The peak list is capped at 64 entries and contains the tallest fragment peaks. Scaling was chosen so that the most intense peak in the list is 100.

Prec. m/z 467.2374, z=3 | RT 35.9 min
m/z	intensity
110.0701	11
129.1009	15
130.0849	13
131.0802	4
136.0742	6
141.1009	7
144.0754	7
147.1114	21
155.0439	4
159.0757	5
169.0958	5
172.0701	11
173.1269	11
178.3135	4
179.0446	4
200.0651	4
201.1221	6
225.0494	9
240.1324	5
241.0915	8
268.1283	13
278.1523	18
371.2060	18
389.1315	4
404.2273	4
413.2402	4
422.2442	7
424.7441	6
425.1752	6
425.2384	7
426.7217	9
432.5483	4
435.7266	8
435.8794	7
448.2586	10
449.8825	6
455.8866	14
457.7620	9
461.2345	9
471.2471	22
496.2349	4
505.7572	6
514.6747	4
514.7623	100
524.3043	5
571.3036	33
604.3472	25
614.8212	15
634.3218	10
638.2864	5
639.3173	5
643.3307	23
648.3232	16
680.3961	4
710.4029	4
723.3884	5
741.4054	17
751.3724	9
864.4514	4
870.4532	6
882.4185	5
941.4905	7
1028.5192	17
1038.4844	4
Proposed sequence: NGSISAEHGVGIMK
How sure: 0.99
Chemical formula: C58H98N18O20S
Monoisotopic mass: 1398.6925 Da
Precursor mass error: -1.6 ppm
Bonds covered: 11 of 13
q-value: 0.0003
Neutral mass: 1398.690 Da
Residues whose order the peaks leave open: G9-V10, G11-I12
Ions assigned: 110.0701: imm. H, 129.1009: y1-H2O, 130.0849: y1-NH3, 131.0802: int. SA-CO, 144.0754: a2, 147.1114: y1, 155.0439: b2-NH3, 159.0757: int. SA, 172.0701: b2, 173.1269: int. SI-CO, 201.1221: int. SI, 241.0915: b3-H2O, 278.1523: y2, 371.2060: y7²⁺, 425.1752: int. SAEH, 426.7217: y8-H2O²⁺, 435.7266: y8²⁺, 448.2586: y4, 461.2345: p-H2O³⁺, 471.2471: y9²⁺, 496.2349: b11-H2O²⁺, 505.7572: y10-H2O²⁺, 514.7623: y10²⁺, 571.3036: y11²⁺, 604.3472: y6, 614.8212: y12²⁺, 634.3218: y13-H2O²⁺, 643.3307: y13²⁺, 741.4054: y7, 870.4532: y8, 941.4905: y9, 1028.5192: y10

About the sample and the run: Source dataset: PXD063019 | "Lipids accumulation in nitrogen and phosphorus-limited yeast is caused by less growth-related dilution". Species in the dataset: Yarrowia lipolytica and Rhodotorula toruloides. Sample conditions: strain: IFO0880; material: cells; method: label-free data-dependent acquisition, Orbitrap Fusion Lumos. Digested with trypsin. Precursors were fragmented using HCD.